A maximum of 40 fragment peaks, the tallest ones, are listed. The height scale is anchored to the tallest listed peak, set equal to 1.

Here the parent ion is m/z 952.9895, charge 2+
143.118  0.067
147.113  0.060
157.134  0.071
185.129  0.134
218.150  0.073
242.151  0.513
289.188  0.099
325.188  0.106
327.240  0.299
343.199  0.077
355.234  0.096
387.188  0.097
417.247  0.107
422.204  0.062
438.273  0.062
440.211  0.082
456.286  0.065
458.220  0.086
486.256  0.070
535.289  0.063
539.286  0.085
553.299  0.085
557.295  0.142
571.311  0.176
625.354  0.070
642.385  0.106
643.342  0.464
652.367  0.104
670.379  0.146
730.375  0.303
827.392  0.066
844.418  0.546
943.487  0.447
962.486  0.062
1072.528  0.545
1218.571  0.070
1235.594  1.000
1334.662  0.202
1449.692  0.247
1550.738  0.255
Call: LAGLTDVYEVNSPEQAAK
Est. probability: 0.99
Also possible: -
Modified residues: none
Chemical formula: C83H133N21O30
Calculated mass: 1903.9527 Da
Mass error: +6.2 ppm
Matched intensity: 89%
Cleavages seen: 15 of 17
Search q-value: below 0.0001
Protein: A-type ATP synthase subunit F (atpF, Q6LYE8)
Position in protein: 17-34
Measured neutral mass: 1903.964 Da
Ion assignments:
143.118  0.067 (unknown)
147.113  0.060 (y1)
157.134  0.071 (a2)
185.129  0.134 (b2)
218.150  0.073 (y2)
242.151  0.513 (b3)
289.188  0.099 (y3)
325.188  0.106 (unknown)
327.240  0.299 (a4)
343.199  0.077 (int AGLT)
355.234  0.096 (b4)
387.188  0.097 (int GLTD)
417.247  0.107 (y4)
422.204  0.062 (unknown)
438.273  0.062 (b5-H2O)
440.211  0.082 (unknown)
456.286  0.065 (b5)
458.220  0.086 (unknown)
486.256  0.070 (unknown)
535.289  0.063 (unknown)
539.286  0.085 (unknown)
553.299  0.085 (b6-H2O)
557.295  0.142 (unknown)
571.311  0.176 (b6)
625.354  0.070 (unknown)
642.385  0.106 (a7)
643.342  0.464 (y6)
652.367  0.104 (b7-H2O)
670.379  0.146 (b7)
730.375  0.303 (y7)
827.392  0.066 (y8-NH3)
844.418  0.546 (y8)
943.487  0.447 (y9)
962.486  0.062 (b9)
1072.528  0.545 (y10)
1218.571  0.070 (y11-NH3)
1235.594  1.000 (y11)
1334.662  0.202 (y12)
1449.692  0.247 (y13)
1550.738  0.255 (y14)

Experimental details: Species listed for the study: Nitratidesulfovibrio vulgaris str. Hildenborough and Methanococcus maripaludis S2. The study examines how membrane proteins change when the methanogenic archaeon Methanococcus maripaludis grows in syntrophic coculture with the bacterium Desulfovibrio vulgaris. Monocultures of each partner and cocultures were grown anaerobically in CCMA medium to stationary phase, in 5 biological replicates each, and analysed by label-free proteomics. Sample conditions: treatment: monoculture; material: whole cells; medium: CCMA medium, anaerobic, 37 °C; time: stationary phase. Enzymatic digestion was performed using trypsin. Instrument: Orbitrap Exploris 480; fragmentation: HCD.